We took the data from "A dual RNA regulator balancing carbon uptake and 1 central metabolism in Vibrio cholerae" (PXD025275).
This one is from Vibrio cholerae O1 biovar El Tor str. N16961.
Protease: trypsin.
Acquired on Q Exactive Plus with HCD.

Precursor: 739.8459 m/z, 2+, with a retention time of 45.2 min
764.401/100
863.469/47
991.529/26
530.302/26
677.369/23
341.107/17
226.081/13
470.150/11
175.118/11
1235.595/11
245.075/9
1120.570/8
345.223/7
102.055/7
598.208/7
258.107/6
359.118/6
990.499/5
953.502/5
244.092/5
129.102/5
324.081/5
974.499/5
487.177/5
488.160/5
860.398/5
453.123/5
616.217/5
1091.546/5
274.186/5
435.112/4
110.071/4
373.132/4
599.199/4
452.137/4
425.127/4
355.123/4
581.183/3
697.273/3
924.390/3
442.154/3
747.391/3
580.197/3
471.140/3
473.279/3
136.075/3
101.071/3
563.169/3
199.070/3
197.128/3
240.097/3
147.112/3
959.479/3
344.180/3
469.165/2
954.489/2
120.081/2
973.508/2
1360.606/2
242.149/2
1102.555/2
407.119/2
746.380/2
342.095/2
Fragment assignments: 175.118 is y1 +R, 274.186 is y2 +V, 345.223 is y3 +A, 473.279 is y4 +Q, 530.302 is y5 +G, 677.369 is y6 +F, 764.401 is y7 +S, 863.469 is y8 +V, 991.529 is y9 +Q, 1120.570 is y10 +E, 1235.595 is y11 +D, 244.092 is b2 +EN, 359.118 is b3 +D, 488.160 is b4 +E, 616.217 is b5 +Q, 973.508 is y9-H2O, 974.499 is y9-NH3, 1102.555 is y10-H2O, 226.081 is b2-H2O, 341.107 is b3-H2O, 342.095 is b3-NH3, 470.150 is b4-H2O, 598.208 is b5-H2O, 697.273 is b6-H2O, 102.055 is a1, 240.097 is internal EQ-H2O, 245.075 is internal DE, 258.107 is internal EQ, 355.123 is internal DEQ-H2O, 373.132 is internal DEQ, 487.177 is internal NDEQ, 101.071 is imm(Q), 120.081 is imm(F)
Proposed sequence: ENDEQVSFGQAVR
Certainty: 0.99
Modifications: none; Elemental formula: C61H95N19O24; Cleavages seen: 11 of 12; Organism: Vibrio cholerae; Observed mass: 1477.677 Da